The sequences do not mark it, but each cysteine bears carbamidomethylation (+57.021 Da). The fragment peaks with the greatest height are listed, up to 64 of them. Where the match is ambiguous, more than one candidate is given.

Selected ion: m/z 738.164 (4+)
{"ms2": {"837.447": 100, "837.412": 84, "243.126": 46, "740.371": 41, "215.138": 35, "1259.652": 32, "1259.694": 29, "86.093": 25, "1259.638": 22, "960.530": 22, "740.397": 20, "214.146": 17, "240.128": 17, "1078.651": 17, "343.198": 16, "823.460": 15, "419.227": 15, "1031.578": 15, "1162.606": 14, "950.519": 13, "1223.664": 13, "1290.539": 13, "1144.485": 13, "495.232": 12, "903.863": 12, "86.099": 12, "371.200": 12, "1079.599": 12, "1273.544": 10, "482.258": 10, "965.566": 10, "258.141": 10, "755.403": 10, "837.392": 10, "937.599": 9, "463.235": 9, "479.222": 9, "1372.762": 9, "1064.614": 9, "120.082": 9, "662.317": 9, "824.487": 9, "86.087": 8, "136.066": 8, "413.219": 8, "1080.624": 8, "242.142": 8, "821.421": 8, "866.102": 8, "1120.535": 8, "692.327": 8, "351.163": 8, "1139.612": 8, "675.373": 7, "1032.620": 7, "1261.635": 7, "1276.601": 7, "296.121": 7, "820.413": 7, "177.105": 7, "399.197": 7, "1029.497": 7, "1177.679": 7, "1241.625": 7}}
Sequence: ALEEVRPILIESNLLPMAHSSILFTR (prob. 60%)
Fragment ions:
m/z 86.099: L/I immonium
m/z 120.082: F immonium
m/z 413.219: internal LPMA
m/z 823.460: y7
m/z 837.447: b15-NH3++
m/z 960.530: y8
m/z 1031.578: y9
m/z 1162.606: y10
m/z 1241.625: y11-H2O
m/z 1259.652: y11
m/z 1372.762: y12

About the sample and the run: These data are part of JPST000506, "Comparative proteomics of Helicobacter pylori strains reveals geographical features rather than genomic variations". Recorded for this sample: organism: Helicobacter pylori. enzyme=trypsin.